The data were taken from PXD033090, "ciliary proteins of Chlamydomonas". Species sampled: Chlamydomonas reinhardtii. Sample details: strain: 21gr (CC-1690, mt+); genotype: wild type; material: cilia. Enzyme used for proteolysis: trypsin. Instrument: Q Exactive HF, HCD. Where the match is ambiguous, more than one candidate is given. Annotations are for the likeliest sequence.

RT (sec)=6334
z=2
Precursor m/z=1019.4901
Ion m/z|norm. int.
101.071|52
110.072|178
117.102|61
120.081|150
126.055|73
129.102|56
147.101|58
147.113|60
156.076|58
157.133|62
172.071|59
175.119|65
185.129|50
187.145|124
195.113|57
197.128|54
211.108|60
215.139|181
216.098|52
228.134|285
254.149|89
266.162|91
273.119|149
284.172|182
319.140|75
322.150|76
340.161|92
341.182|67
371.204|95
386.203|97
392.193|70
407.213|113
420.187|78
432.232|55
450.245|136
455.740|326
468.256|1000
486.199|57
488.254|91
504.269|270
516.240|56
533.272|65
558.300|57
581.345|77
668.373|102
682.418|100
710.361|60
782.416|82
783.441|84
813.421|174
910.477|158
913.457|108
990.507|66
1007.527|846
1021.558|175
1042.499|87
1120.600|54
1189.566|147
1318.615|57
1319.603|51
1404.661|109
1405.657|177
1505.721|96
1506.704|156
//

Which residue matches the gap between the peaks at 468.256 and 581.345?
Taking the difference yields 113.089, in agreement with leucine or isoleucine (L/I), residue mass 113.084.

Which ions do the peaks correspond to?
ion	m/z
y(1)	147.113
y(2)	284.172
y(3)	371.204
y(4)	468.256
y(5)	581.345
y(6)	668.373
y(7)	782.416
y(8)	913.457
y(9)	1042.499
y(10)	1189.566
y(12)	1404.661
b(2)	215.139
b(4)	386.203
b(5)	533.272
y(1)-H2O	129.102
y(2)-H2O	266.162
y(4)-H2O	450.245
b(2)-H2O	197.128
b(3)-H2O	254.149
a(2)	187.145
internal GN	172.071
internal SQ	216.098
internal TGN	273.119
internal GNF	319.140
internal PSH	322.150
internal TGNF	420.187
immonium Q	101.071
immonium H	110.072
immonium F	120.081
y(12) iso1	1405.657

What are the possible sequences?
LTGNFTSQFEMNSLPSHK, 0.99